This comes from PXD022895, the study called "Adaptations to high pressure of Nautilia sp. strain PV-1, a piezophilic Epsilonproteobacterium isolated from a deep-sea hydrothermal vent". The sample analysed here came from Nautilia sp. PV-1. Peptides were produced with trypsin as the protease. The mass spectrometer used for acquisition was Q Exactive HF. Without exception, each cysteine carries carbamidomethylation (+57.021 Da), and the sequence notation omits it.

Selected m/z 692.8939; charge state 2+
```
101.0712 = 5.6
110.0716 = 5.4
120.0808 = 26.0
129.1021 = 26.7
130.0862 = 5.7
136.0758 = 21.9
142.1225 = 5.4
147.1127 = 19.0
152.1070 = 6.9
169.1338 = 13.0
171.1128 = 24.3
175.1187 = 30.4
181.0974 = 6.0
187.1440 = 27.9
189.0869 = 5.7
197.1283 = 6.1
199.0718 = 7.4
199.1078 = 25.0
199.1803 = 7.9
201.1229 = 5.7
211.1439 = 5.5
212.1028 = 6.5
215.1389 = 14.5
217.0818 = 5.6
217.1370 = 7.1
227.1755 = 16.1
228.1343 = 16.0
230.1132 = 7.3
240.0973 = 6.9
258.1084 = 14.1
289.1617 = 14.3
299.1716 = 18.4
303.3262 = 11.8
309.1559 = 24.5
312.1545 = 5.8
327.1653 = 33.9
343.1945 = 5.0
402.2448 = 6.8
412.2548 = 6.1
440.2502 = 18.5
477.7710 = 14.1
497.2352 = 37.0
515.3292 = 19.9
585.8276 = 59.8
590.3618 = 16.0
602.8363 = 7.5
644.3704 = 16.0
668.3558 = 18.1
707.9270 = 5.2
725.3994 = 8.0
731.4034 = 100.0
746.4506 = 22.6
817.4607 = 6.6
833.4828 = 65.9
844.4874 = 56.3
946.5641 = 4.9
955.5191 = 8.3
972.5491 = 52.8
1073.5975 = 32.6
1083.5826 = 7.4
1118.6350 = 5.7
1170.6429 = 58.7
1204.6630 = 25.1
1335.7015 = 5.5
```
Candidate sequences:
1. LTPTQISELLNR	99%
Chemical formula: C60H105N17O20 | Monoisotopic mass: 1383.7722 Da | Mass error: +0.8 ppm | Intensity explained: 63% | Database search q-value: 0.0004 | From protein: Transcriptional regulator, MarR family (NAMH_1796, B9L724) | Neutral mass: 1383.773 Da | Order not fixed by the main ion series: L1-T2
Fragment matches: 175.1187 is y1+, 289.1617 is y2+, 402.2448 is y3+, 515.3292 is y4+, 644.3704 is y5+, 731.4034 is y6+, 844.4874 is y7+, 972.5491 is y8+, 1073.5975 is y9+, 1170.6429 is y10+, 585.8276 is y10++, 215.1389 is b2+, 955.5191 is y8-NH3+, 477.7710 is y8-H2O++, 197.1283 is b2-H2O+, 187.1440 is a2+, 171.1128 is internal TP-CO, 181.0974 is internal TP-H2O, 189.0869 is internal SE-CO, 199.0718 is internal SE-H2O, 199.1078 is internal TP, 199.1803 is internal LL-CO, 201.1229 is internal IS, 212.1028 is internal TQ-H2O, 217.0818 is internal SE, 227.1755 is internal LL, 228.1343 is internal LN, 230.1132 is internal TQ, 309.1559 is internal PTQ-H2O, 327.1653 is internal PTQ, 343.1945 is internal TQI, 440.2502 is internal PTQI, 101.0712 is immonium Q